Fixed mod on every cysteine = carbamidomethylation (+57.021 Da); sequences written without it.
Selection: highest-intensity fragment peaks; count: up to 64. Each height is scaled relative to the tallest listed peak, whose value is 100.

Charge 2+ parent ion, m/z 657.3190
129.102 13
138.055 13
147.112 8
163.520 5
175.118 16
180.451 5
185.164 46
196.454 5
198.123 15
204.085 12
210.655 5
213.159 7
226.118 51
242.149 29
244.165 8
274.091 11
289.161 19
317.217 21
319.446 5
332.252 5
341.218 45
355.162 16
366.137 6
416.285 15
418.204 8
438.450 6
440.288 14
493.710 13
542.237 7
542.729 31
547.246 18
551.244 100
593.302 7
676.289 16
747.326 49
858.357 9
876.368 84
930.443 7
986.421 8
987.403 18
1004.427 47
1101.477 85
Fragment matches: 175.118 is y1 +R, 289.161 is y2 +N, 418.204 is y3 +E, 547.246 is y4 +E, 676.289 is y5 +E, 747.326 is y6 +A, 876.368 is y7 +E, 1004.427 is y8 +Q, 1101.477 is y9 +P, 551.244 is y9++, 213.159 is b2 +VL, 858.357 is y7-H2O, 986.421 is y8-H2O, 987.403 is y8-NH3, 493.710 is y8-H2O++, 542.237 is y9-H2O++, 542.729 is y9-NH3++, 185.164 is a2, 198.123 is internal PQ-CO, 226.118 is internal PQ, 355.162 is internal PQE
Matches: {"VLPQEAEEENR": "very strong, 99%"}
Mods: none | Formula: C54H88N16O22 | Monoisotopic mass: 1312.6259 Da | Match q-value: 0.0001 | Protein match: STARD3 N-terminal-like protein (STARD3NL, O95772) | Protein's organism: Homo sapiens | Neutral mass: 1312.623 Da | Order taken from the database: V1-L2

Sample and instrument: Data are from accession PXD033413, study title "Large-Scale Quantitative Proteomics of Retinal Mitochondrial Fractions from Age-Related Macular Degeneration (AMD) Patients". This sample is of Homo sapiens origin. Sample details: material: retinal pigment epithelium, organelle-enriched fraction; clinical group: no AMD (Minnesota Grading System stage 1). Cleaved with trypsin. Acquisition instrument: Orbitrap Fusion Lumos.